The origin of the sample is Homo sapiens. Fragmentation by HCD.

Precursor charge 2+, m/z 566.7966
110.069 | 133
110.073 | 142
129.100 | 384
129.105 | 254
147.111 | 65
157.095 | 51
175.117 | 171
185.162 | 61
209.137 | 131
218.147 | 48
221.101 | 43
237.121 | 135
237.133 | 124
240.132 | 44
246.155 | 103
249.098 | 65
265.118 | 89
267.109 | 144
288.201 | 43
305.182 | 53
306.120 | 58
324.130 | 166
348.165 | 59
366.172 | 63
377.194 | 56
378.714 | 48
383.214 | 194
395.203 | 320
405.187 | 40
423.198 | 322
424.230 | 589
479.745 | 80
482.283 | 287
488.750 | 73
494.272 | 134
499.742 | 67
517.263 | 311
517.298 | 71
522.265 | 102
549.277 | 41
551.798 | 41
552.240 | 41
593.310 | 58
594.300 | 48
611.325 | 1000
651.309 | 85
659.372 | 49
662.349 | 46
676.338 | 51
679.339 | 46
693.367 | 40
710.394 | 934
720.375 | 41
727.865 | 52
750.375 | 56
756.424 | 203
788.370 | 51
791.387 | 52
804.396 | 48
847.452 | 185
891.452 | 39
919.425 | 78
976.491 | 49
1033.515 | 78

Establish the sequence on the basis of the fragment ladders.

Precursor m/z = 566.7966, charge = 2+, neutral mass = 1131.579 Da.

y ions: C-terminus first, starting mass water plus a proton (19.018):
y1 175.117: +156.099 = R
y2 246.155: +71.038 = A
y3 383.214: +137.059 = H
y4 482.283: +99.069 = V
y5 611.325: +129.042 = E
y6 710.394: +99.069 = V
y7 847.452: +137.058 = H
y8 976.491: +129.039 = E
y9 1033.515: +57.024 = G
End of the y ladder to MH+: 99.07 = V

b series (read from the N-terminus; start 1.007, a proton):
b ion 157.095: +156.088 = a gap that may be R, or G + V (this step gives no order)
b ion 423.198: +266.103 = a gap that may be E + H (this step gives no order)
b ion 522.265: +99.067 = V
b ion 651.309: +129.044 = E
b ion 750.375: +99.066 = V
Delta mass, final b ion to full peptide (MH+ minus water): 364.20 = a stretch that the mass alone does not identify

With a calculated mass of 1131.579 Da, VGEHVEVHAR is the matched peptide.

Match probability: 99%
Matched peaks: 175.117 is y1; 246.155 is y2; 383.214 is y3; 482.283 is y4; 611.325 is y5; 710.394 is y6; 847.452 is y7; 424.230 is y7^2; 976.491 is y8; 488.750 is y8^2; 1033.515 is y9; 517.263 is y9^2; 157.095 is b2; 423.198 is b4; 522.265 is b5; 651.309 is b6; 750.375 is b7; 479.745 is b9^2; 593.310 is y5-H2O; 594.300 is y5-NH3; 693.367 is y6-NH3; 405.187 is b4-H2O; 129.100 is a2; 395.203 is a4; 494.272 is a5; 209.137 is internal HV-CO; 237.133 is internal HV; 249.098 is internal EH-H2O; 267.109 is internal EH; 306.120 is internal GEH-H2O; 324.130 is internal GEH; 110.073 is immonium H